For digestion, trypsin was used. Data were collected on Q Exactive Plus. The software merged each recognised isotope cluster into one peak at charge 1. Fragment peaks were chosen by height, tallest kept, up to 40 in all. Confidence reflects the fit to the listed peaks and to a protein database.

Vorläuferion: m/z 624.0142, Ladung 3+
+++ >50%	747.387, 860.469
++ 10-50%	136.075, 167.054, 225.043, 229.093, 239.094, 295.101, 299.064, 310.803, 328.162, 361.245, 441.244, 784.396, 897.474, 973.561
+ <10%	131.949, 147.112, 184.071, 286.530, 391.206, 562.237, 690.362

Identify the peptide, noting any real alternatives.
NNVLTQNIIIGAEELTK
Estimated confidence: 0.99
Other contenders: n/a

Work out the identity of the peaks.
147.11: y1
229.09: b2
328.16: b3
361.25: y3
441.24: b4
690.36: y6
747.39: y7
784.40: b7
860.47: y8
897.47: b8
973.56: y9

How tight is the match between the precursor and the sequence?
Calculation gives m/z 624.0142, hence an error of 0.0 ppm.

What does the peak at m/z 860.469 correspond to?
The annotation at m/z 860.469 is y8, which stands for the last 8 residues (IGAEELTK), charge 1+.

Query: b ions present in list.
b2, b3, b4, b7 and b8.

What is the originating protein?
Uncharacterized protein (SAMN05444388_11340, A0A1M5U814), residues 215 to 231.